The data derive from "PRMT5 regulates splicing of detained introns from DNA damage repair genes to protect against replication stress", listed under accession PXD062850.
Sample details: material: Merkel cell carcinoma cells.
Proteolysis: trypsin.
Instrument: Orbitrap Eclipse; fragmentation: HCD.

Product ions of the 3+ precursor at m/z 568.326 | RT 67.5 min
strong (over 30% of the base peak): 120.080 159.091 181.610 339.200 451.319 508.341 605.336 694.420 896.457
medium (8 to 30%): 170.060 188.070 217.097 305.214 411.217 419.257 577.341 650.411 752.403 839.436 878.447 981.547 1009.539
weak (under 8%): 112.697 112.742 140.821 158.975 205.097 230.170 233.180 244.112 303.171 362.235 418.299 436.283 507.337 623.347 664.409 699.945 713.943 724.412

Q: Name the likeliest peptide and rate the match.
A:
- (tmtpro)-GGWFSGLWGK(tmtpro), probability 0.99

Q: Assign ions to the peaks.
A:
m/z 120.08: imm(F)
m/z 159.09: imm(W)
m/z 305.21: intact tag
m/z 339.20: y3-NH3 2+
m/z 362.24: b1
m/z 419.26: b2
m/z 451.32: y1
m/z 508.34: y2
m/z 577.34: a3
m/z 605.34: b3
m/z 694.42: y3
m/z 724.41: a4
m/z 752.40: b4
m/z 839.44: b5
m/z 878.45: b6-H2O
m/z 896.46: b6
m/z 981.55: a7
m/z 1009.54: b7

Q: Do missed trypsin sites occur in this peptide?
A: There are none.

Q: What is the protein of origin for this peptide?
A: Intermembrane lipid transfer protein VPS13C (VPS13C, Q709C8), residues 471 to 480.

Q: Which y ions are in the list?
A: y1, y2 and y3.

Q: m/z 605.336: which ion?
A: m/z 605.336 is assigned as b3, that is, the first 3 residues (GGW), charge 1+.